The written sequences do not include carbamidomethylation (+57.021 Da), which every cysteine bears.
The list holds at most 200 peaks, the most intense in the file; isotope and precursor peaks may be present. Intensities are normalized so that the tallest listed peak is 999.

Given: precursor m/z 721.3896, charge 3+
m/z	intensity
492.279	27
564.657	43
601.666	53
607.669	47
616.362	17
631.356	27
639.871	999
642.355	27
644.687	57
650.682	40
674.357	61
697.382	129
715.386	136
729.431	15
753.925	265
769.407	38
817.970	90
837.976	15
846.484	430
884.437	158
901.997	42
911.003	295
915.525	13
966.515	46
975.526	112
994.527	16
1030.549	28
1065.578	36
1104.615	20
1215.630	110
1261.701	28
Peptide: [+27.9949]-LAEEGKLDPVVGRQPQIER, probability 80% / something else, probability 20%
Matched peaks: 639.871 y11^2, 846.484 y15^2, 911.003 y16^2, 753.925 y13^2, 884.437 b8, 715.386 p-18^3, 697.382 y12^2, 975.526 y17^2, 817.970 y14^2, 607.669 y16^3, 966.515 y8-17, 901.997 y16-18^2, 650.682 y17^3, 769.407 b7, 1065.578 y9-17, 1261.701 y11-17, 631.356 y11-17^2, 642.355 y5, 994.527 b18^2, 837.976 y15-17^2

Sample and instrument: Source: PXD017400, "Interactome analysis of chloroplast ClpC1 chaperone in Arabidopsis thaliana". The origin of the sample is Arabidopsis thaliana. Digestion was done with trypsin. What were the spectra measured on? Q Exactive.